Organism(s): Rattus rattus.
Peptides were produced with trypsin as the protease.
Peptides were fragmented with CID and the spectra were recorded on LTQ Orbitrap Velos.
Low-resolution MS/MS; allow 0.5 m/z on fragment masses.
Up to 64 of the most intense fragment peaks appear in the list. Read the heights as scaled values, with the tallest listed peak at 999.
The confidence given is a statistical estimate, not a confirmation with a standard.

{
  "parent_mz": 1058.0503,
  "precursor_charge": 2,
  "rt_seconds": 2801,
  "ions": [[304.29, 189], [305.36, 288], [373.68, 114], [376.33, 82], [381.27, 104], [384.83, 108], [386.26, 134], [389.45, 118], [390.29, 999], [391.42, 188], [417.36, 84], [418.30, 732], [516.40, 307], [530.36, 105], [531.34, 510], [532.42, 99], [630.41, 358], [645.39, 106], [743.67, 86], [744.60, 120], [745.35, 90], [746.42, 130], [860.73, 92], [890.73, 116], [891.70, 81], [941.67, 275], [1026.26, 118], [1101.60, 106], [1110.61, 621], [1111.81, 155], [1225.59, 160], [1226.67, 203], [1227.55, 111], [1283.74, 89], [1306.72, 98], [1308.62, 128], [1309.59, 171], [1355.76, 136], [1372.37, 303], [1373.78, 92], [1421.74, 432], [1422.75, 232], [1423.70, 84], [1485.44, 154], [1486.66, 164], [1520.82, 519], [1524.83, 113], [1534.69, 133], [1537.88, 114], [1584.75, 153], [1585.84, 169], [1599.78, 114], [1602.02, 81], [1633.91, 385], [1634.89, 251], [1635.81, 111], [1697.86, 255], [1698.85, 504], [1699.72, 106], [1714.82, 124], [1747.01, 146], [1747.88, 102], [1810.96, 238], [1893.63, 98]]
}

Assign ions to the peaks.
y2 +ER: 304.29
y4 +LV: 516.40
y9: 1110.61
y10 +D: 1225.59
y11 +M[Oxidation]: 1372.37
y13 +VI: 1584.75
y14 +I: 1697.86
b1 +[iTRAQ8plex]-I: 418.30
b2 +I: 531.34
b3 +V: 630.41
b4 +I: 743.67
b5 +M[Oxidation]: 890.73
b11: 1599.78
y3-17: 386.26
a1: 390.29
b2 13C: 532.42
b5 13C: 891.70
y13 13C: 1585.84

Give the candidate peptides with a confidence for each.
[iTRAQ8plex]-IIVIM[Oxidation]DSYDNDLVER (0.99)

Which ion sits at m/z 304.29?
m/z 304.29 = y2; the last 2 residues (ER), charge 1+.

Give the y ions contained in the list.
y2, y4, y9, y10, y11, y13 and y14.

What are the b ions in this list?
b1, b2, b3, b4, b5 and b11.

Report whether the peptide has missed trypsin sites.
No missed cleavages.